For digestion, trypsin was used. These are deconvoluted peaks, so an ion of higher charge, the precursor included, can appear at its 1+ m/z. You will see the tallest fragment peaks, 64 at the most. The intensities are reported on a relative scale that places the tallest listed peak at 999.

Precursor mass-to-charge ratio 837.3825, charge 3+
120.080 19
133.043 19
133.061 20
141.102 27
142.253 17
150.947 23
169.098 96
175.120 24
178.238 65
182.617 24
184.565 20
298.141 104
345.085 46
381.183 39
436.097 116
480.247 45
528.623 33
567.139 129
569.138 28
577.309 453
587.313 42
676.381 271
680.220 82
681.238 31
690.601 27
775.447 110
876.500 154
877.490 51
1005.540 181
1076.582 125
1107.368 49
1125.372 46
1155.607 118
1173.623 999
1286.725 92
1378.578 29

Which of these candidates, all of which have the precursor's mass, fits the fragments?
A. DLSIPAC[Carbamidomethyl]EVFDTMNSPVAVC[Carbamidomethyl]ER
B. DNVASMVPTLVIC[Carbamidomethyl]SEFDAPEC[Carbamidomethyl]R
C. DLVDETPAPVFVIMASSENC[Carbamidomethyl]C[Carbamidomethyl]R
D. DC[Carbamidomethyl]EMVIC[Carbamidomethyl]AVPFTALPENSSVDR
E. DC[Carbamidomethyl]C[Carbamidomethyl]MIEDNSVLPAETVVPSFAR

DC[Carbamidomethyl]C[Carbamidomethyl]MIEDNSVLPAETVVPSFAR (E).

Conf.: 99%
Matched peaks:
y1 175.120
y5 577.309
y6 676.381
y7 775.447
y8 876.500
y9 1005.540
y10 1076.582
y11 1173.623
y11++ 587.313
y12 1286.725
b3 436.097
b4 567.139
b5 680.220
b9 1125.372
y11-H2O 1155.607
b9-H2O 1107.368
int(PA-CO) 141.102
int(PA) 169.098
int(PAE) 298.141
imm(F) 120.080
imm(C(cam)) 133.043